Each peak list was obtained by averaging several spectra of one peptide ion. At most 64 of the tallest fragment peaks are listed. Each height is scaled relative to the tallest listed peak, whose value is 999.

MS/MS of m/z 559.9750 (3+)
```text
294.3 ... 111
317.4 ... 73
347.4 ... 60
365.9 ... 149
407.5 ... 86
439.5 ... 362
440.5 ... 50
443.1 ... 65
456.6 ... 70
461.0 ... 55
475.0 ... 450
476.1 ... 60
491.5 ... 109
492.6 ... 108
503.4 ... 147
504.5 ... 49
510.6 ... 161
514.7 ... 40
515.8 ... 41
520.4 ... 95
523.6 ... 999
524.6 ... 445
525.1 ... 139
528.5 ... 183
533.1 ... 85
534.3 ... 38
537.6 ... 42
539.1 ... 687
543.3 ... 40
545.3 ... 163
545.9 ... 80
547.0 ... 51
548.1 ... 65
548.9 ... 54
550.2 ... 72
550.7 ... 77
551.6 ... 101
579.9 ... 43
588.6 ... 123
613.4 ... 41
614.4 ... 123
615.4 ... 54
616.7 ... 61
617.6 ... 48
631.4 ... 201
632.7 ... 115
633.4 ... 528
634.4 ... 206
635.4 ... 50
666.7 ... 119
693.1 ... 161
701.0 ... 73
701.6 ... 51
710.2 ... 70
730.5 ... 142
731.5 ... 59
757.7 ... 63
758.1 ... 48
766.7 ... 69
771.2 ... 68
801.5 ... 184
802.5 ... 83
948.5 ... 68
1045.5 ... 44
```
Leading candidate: HRPELPM[+15.9949]AVQGVSLK
Estimated confidence: very strong, 99%
Elemental formula: C73H124N22O21S
Explained intensity: 52%
Bond coverage: 9 of 14
Order not shown by the fragments: P3-E4, P6-M7, A8-V9, G11-V12, S13-L14
Ions assigned:
294.3: b2
347.4: y3
365.9: y7^2 or b6^2
439.5: b7^2
475.0: y9^2 or b8^2
503.4: y5
504.5: y5 13C
520.4: b4
523.6: y10^2
588.6: b10^2
613.4: y6-18
614.4: y6-17
631.4: y6
633.4: b5
634.4: b5 13C
666.7: b12^2
693.1: y13^2
730.5: y7 or b6
766.7: b14^2
771.2: y14^2
801.5: y8
802.5: y8 13C

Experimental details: Material from Rattus norvegicus was analysed. Fragmentation technique: CID. Fragment m/z values are accurate only to about 0.5.